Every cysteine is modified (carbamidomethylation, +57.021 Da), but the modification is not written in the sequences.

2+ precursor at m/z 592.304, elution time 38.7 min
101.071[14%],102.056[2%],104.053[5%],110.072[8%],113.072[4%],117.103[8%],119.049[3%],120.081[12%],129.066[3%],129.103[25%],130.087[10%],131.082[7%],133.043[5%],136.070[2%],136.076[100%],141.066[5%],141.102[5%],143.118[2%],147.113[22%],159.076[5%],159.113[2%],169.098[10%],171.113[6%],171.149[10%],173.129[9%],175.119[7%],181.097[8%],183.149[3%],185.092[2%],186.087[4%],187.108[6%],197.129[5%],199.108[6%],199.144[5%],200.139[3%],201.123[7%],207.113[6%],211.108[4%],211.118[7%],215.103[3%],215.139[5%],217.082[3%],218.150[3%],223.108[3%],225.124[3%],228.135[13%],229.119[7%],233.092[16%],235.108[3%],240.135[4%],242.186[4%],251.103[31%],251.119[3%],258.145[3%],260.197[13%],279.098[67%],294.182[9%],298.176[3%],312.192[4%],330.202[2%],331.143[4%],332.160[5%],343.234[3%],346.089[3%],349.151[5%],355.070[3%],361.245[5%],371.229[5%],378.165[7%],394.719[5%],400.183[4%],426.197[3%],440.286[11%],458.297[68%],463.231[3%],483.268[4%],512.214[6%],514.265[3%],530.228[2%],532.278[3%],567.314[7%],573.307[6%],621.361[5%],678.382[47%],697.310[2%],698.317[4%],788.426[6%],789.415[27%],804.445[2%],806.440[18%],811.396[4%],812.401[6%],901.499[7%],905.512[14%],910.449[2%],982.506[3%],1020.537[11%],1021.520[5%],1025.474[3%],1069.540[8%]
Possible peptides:
- YDVQGYPTLK (99%)
Formula: C55H82N12O17
Calculated monoisotopic mass: 1182.5921 Da
From protein: Protein disulfide-isomerase (LOC116301764, A0A6P8IJX6)
Precursor neutral mass: 1182.593 Da
Annotation: 147.113 -> y1 +K, 260.197 -> y2 +L, 361.245 -> y3 +T, 458.297 -> y4 +P, 621.361 -> y5 +Y, 678.382 -> y6 +G, 806.440 -> y7 +Q, 905.512 -> y8 +V, 1020.537 -> y9 +D, 279.098 -> b2 +YD, 378.165 -> b3 +V, 129.103 -> y1-H2O, 130.087 -> y1-NH3, 242.186 -> y2-H2O, 343.234 -> y3-H2O, 440.286 -> y4-H2O, 788.426 -> y7-H2O, 789.415 -> y7-NH3, 394.719 -> y7-H2O^2, 251.103 -> a2, 171.113 -> int. PT-CO, 181.097 -> int. PT-H2O, 186.087 -> int. QG, 187.108 -> int. DV-CO, 197.129 -> int. TL-H2O, 199.108 -> int. PT, 200.139 -> int. VQ-CO, 215.103 -> int. DV, 215.139 -> int. TL, 228.135 -> int. VQ, 294.182 -> int. PTL-H2O, 312.192 -> int. PTL, 349.151 -> int. QGY, 400.183 -> int. DVQG, 101.071 -> imm. Q, 136.076 -> imm. Y

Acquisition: This one is from Actinia fragacea. Conditions of this sample: extract: SDT buffer protein extract, trypsin digest. The digesting enzyme was trypsin. Precursors were fragmented using HCD; instrument: Q Exactive HF.